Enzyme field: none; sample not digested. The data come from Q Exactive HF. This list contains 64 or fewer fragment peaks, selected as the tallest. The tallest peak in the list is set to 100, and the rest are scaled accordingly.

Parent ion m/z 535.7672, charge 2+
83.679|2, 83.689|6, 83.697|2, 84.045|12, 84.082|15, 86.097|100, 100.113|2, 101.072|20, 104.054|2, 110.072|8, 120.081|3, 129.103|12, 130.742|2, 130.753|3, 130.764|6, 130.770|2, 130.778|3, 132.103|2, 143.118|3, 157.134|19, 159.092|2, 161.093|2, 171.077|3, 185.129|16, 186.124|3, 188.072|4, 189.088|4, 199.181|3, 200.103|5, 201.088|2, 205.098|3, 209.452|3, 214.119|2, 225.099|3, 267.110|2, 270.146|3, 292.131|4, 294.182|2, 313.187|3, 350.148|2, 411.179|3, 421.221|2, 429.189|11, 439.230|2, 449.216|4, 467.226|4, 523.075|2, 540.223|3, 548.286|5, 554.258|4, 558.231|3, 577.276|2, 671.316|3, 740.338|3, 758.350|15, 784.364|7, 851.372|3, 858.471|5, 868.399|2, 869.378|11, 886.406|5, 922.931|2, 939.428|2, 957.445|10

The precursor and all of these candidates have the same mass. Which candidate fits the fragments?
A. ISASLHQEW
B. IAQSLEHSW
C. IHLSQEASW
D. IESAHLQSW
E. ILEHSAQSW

Answer: B

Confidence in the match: 99%
Matched peaks: 84.045: immonium E-H2O, 86.097: immonium L/I, 101.072: immonium Q, 110.072: immonium H, 157.134: a2, 159.092: immonium W, 185.129: b2, 200.103: int AQ, 205.098: y1, 225.099: int HS, 267.110: int EH, 292.131: y2, 313.187: b3, 411.179: y3-H2O, 429.189: y3, 467.226: int SLEH, 540.223: y4-H2O, 558.231: y4, 671.316: y5, 740.338: y6-H2O, 758.350: y6, 868.399: y7-H2O, 869.378: y7-NH3, 886.406: y7, 939.428: y8-H2O, 957.445: y8